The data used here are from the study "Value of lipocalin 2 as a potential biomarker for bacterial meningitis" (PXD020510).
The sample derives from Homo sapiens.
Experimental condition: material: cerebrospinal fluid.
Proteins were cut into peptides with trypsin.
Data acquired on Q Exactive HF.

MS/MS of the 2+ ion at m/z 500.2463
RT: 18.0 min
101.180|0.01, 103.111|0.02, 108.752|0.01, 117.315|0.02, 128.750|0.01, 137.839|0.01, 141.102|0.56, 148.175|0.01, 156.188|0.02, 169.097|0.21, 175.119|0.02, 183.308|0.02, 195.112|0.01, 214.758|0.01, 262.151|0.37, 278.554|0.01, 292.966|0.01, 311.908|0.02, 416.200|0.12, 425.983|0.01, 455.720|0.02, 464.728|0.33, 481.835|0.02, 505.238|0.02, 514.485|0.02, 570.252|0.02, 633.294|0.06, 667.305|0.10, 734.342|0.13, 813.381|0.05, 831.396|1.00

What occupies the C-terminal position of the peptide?
That is arginine (R).

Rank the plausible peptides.
APPTQQDSR (99%)

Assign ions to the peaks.
* 141.10 = a2
* 169.10 = b2
* 175.12 = y1
* 195.11 = internal PP
* 262.15 = y2
* 416.20 = y7^2
* 455.72 = y8-H2O^2
* 464.73 = y8^2
* 505.24 = y4
* 570.25 = internal PTQQD
* 633.29 = y5
* 667.31 = internal PPTQQD
* 734.34 = y6
* 813.38 = y7-H2O
* 831.40 = y7

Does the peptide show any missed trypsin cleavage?
Count: 0.

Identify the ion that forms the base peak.
Identity of m/z 831.396: y7 - the last 7 residues (PTQQDSR), charge 1+.

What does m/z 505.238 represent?
Ion: y4. m/z: 505.238. Corresponds to the last 4 residues (QDSR), charge 1+.

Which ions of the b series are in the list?
b2.